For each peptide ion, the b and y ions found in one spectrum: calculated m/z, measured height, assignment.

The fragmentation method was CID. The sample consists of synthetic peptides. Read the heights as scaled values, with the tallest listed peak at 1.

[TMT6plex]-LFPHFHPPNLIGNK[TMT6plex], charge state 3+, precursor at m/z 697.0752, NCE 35
343.254 (0.05) (b1+)
362.721 (0.07) (b4++)
376.276 (0.05) (y1+)
436.255 (0.02) (b5++)
490.319 (0.28) (y2+)
492.806 (0.07) (y7++)
504.784 (0.10) (b6++)
541.332 (1.00) (y8++)
547.340 (0.26) (y3+)
553.311 (0.04) (b7++)
587.375 (0.04) (b3+)
601.837 (0.06) (b8++)
609.861 (0.07) (y9++)
658.859 (0.08) (b9++)
660.424 (0.20) (y4+)
683.396 (0.03) (y10++)
715.401 (0.08) (b10++)
724.434 (0.12) (b4+)
751.925 (0.01) (y11++)
771.943 (0.10) (b11++)
773.508 (0.07) (y5+)
800.453 (0.08) (y12++)
857.475 (0.01) (b13++)
871.503 (0.23) (b5+)
873.986 (0.05) (y13++)
887.551 (0.05) (y6+)
984.604 (0.15) (y7+)
1008.562 (0.50) (b6+)
1081.657 (0.26) (y8+)
1218.716 (0.01) (y9+)

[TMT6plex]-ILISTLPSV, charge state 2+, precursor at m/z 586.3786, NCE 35
205.118 (0.02) (y2+)
302.171 (0.60) (y3+)
415.255 (0.02) (y4+)
456.338 (0.02) (b2+)
569.422 (0.03) (b3+)
603.335 (0.01) (y6+)
656.454 (0.01) (b4+)
757.502 (0.03) (b5+)
870.586 (1.00) (b6+)

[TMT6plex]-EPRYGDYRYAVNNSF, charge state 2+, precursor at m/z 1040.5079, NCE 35
359.213 (0.04) (b1+)
612.367 (0.02) (b3+)
633.825 (0.01) (b8++)
715.357 (0.05) (b9++)
750.875 (0.02) (b10++)
775.430 (0.02) (b4+)
800.409 (0.02) (b11++)
857.431 (0.04) (b12++)
861.405 (0.67) (y14++)
914.452 (0.03) (b13++)
947.478 (0.87) (b6+)
957.968 (0.07) (b14++)
970.474 (0.02) (y8+)
1133.537 (1.00) (y9+)
1468.649 (0.03) (y12+)
1721.803 (0.01) (y14+)

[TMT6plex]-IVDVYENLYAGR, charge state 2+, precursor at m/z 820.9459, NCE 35
303.178 (0.03) (y3+)
343.254 (0.27) (b1+)
442.323 (0.16) (b2+)
466.241 (0.04) (y4+)
557.350 (1.00) (b3+)
579.325 (0.05) (y5+)
600.288 (0.01) (y10++)
656.418 (0.28) (b4+)
693.368 (0.26) (y6+)
948.524 (0.20) (b6+)
985.474 (0.21) (y8+)
1062.567 (0.12) (b7+)
1084.542 (0.74) (y9+)
1175.651 (0.09) (b8+)
1199.569 (0.27) (y10+)
1298.638 (0.42) (y11+)
1338.714 (0.07) (b9+)
1409.751 (0.02) (b10+)
1466.773 (0.07) (b11+)